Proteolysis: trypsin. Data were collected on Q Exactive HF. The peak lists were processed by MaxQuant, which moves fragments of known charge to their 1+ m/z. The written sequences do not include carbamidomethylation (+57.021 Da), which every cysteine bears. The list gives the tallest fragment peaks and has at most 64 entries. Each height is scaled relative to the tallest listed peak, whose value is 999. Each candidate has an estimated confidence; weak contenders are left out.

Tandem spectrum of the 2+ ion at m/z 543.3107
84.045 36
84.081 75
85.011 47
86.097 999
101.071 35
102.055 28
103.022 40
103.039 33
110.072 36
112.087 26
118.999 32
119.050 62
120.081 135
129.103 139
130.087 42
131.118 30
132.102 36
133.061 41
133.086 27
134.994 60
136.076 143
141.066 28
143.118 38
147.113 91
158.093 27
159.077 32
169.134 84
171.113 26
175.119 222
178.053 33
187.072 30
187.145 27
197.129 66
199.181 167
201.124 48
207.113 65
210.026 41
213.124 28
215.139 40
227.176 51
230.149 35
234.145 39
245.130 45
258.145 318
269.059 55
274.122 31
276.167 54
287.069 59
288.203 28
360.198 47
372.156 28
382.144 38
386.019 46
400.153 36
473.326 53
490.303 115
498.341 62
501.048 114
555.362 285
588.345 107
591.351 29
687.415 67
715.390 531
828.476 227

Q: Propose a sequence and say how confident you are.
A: SGIICGPILR (99%)

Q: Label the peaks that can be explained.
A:
86.10,imm L/I
112.09,imm R-NH3
143.12,int(GI-CO)
158.09,y1-NH3
171.11,int(GI)
175.12,y1
199.18,int(II-CO)
227.18,int(II)
230.15,a3
258.15,b3
274.12,int(IC)
288.20,y2
498.34,y4
555.36,y5
715.39,y6
828.48,y7

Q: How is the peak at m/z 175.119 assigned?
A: The ion observed at m/z 175.119 is y1. It represents the last residue (R), charge 1+.

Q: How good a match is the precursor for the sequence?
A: The mass error is +0.5 ppm, as the calculated m/z is 543.3104.